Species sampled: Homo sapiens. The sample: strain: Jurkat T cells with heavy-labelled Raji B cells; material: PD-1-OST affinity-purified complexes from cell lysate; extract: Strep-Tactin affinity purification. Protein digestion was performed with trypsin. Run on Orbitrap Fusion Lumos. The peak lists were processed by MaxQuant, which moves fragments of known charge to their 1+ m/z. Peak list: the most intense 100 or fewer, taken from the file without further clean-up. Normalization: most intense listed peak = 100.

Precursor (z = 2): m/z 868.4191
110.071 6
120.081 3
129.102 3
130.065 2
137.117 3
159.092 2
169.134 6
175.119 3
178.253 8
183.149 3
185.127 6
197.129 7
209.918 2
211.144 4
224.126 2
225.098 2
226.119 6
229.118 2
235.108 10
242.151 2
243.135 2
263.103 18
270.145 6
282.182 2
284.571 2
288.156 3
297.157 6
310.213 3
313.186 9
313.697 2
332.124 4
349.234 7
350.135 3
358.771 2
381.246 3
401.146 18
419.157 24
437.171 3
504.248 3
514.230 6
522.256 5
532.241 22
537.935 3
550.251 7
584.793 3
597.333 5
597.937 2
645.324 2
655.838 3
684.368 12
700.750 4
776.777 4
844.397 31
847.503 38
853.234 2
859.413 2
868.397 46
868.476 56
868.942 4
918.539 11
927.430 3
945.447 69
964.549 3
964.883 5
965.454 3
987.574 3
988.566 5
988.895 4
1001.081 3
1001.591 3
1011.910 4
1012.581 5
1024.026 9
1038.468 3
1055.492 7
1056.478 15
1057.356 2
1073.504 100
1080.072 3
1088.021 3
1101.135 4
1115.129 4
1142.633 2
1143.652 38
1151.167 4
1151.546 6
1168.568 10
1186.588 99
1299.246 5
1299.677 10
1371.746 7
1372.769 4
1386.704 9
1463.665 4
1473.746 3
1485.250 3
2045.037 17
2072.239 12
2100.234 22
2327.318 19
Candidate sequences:
1) DFSSIIQTC[Carbamidomethyl]SGNIQR[Label:13C(6)15N(4)] (confidence 99%)
Modified residues: carbamidomethylation on C9 and a heavy SILAC label on R15; Formula: C65[13C]6H116N18[15N]4O26S; Calculated monoisotopic mass: 1734.8235 Da; Share of listed intensity explained: 50%; Bonds covered: 11 of 14; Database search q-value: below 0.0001; Taxon: Homo sapiens; Neutral mass: 1734.824 Da
Peak identities: 185.13 = y1; 313.19 = y2; 597.33 = y5; 684.37 = y6; 844.40 = y7; 945.45 = y8; 1073.50 = y9; 1186.59 = y10; 1299.68 = y11; 1386.70 = y12; 1473.75 = y13; 263.10 = b2; 350.14 = b3; 437.17 = b4; 550.25 = b5; 927.43 = y8-H2O; 1055.49 = y9-H2O; 1056.48 = y9-NH3; 1168.57 = y10-H2O; 584.79 = y10-H2O(2+); 332.12 = b3-H2O; 419.16 = b4-H2O; 532.24 = b5-H2O; 645.32 = b6-H2O; 235.11 = a2; 522.26 = a5; 859.41 = precursor-H2O(2+); 242.15 = internal-IQ; 270.15 = internal-SSI-H2O; 288.16 = internal-SSI; 120.08 = immonium F